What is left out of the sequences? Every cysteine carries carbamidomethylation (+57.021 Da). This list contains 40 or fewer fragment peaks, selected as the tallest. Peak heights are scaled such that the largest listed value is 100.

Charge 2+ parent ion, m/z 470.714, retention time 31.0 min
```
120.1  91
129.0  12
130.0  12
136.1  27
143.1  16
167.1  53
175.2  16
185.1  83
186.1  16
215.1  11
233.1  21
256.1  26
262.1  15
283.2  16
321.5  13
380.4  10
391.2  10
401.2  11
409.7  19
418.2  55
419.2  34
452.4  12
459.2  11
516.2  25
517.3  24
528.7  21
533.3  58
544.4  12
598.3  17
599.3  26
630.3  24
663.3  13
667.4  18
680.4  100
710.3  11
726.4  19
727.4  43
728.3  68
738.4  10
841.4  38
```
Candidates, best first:
* EMFNYAR(+10) (confidence 99%)
PTMs: a heavy SILAC label on R7; Bond coverage: 4 of 6; From protein: 26S proteasome regulatory subunit 10B (PSMC6, P62333); Position in protein: 217-223; Taxon: Homo sapiens; Observed mass: 939.413 Da; Residues whose order the peaks leave open: E1-M2, N4-Y5
Peak annotations: 120.1: Imm-F, 136.1: Imm-Y, 167.1: y1-18, 185.1: y1, 233.1: a2, 256.1: y2, 401.2: y3-18, 516.2: y4-17, 533.3: y4, 663.3: y5-17, 680.4: y5

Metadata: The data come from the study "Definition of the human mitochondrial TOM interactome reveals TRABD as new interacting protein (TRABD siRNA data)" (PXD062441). This sample is of Homo sapiens origin. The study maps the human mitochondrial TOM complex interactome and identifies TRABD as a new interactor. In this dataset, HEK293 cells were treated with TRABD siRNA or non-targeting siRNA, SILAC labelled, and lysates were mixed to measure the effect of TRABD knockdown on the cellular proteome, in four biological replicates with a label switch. Recorded for this sample: strain: HEK293 Flp-In T-REx; material: whole cell lysate; medium: SILAC DMEM high glucose with 10% dialyzed FBS; time: 72 h after siRNA transfection; silac mix: TRABD siRNA versus non-targeting siRNA. The peptides result from digestion with trypsin. Run on Orbitrap Ascend, fragmented with HCD. Expect fragment mass errors of up to 0.5 m/z.